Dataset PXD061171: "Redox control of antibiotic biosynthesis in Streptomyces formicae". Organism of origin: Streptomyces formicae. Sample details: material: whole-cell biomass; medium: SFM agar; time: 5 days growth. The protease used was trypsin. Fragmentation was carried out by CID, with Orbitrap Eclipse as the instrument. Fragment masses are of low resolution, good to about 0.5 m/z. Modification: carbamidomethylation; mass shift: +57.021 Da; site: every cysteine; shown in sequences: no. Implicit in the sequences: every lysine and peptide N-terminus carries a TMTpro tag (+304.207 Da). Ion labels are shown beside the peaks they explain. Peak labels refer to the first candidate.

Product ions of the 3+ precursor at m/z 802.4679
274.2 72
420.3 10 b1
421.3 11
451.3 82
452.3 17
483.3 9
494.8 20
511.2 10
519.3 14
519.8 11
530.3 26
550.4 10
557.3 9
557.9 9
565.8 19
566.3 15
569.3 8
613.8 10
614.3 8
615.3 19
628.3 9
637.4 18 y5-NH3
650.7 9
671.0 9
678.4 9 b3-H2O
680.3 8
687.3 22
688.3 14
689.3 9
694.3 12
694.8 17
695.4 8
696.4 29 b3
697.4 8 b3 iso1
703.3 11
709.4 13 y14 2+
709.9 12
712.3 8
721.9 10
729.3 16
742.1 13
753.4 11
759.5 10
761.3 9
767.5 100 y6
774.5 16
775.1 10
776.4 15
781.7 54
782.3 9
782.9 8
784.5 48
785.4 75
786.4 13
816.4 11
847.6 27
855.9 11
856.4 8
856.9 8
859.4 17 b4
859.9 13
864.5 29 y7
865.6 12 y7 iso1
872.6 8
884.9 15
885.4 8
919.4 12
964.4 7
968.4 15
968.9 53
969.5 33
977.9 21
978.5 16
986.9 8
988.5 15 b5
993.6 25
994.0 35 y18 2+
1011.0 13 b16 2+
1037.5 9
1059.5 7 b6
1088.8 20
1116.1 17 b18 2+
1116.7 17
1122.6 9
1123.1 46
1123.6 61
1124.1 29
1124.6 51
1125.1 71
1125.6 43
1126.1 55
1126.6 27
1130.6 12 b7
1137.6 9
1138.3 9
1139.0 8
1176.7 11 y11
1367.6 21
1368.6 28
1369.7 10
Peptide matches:
1. DLYYEAAVAGAIPLIRPLR	highly likely
Modified residues: only the fixed ones
Elemental formula: C106[13C]7H182N26[15N]2O29
Mass error: +0.6 ppm
Intensity explained: 18%
Cleavages seen: 11 of 18
Precursor neutral mass: 2404.382 Da
Order not shown by the fragments: L2-Y3, A9-I12, L14-R16, P17-L18